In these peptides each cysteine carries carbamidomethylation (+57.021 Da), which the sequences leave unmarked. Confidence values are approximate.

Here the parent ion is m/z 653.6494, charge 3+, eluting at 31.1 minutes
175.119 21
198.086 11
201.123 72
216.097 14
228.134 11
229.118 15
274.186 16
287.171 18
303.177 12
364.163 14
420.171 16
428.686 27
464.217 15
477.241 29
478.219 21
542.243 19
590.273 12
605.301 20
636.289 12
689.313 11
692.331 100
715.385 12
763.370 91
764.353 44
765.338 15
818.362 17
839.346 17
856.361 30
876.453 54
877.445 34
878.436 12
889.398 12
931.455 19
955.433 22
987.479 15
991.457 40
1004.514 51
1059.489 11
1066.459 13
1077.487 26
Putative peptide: QHLSNM(ox)EVQLASQSSQR - 0.99
PTMs: oxidation on M6
Molecular formula: C78H131N27O30S
Calculated mass: 1957.9276 Da
Precursor mass error: -0.6 ppm
Matched intensity: 68%
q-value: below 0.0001
Source protein: Nucleoprotein TPR (TPR, A0AAA9T4R9)
Species: Bos taurus
Measured neutral mass: 1957.926 Da
Residues whose order the peaks leave open: Q1-M6
Fragment annotation:
175.119 21 y1
198.086 11 internal-SQ-18
201.123 72 internal-LS
216.097 14 internal-SQ
228.134 11 internal-VQ
229.118 15 internal-EV
274.186 16 unassigned
287.171 18 unassigned
303.177 12 y2
364.163 14 b6^2+
420.171 16 b7-17^2+
428.686 27 b7^2+
464.217 15 unassigned
477.241 29 y4
478.219 21 b8^2+
542.243 19 b9^2+
590.273 12 b10-17^2+
605.301 20 y5
636.289 12 unassigned
689.313 11 unassigned
692.331 100 y6
715.385 12 unassigned
763.370 91 y7
764.353 44 unassigned
765.338 15 unassigned
818.362 17 unassigned
839.346 17 unassigned
856.361 30 b7
876.453 54 y8
877.445 34 unassigned
878.436 12 unassigned
889.398 12 unassigned
931.455 19 unassigned
955.433 22 b8
987.479 15 y9-17
991.457 40 unassigned
1004.514 51 y9
1059.489 11 unassigned
1066.459 13 b9-17
1077.487 26 unassigned

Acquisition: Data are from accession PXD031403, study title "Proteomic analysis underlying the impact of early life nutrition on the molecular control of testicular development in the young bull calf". Source organism: Bos taurus. Experimental condition: material: testes parenchyma. Cleaved with trypsin. Tandem mass spectra were obtained on Q Exactive by means of HCD fragmentation.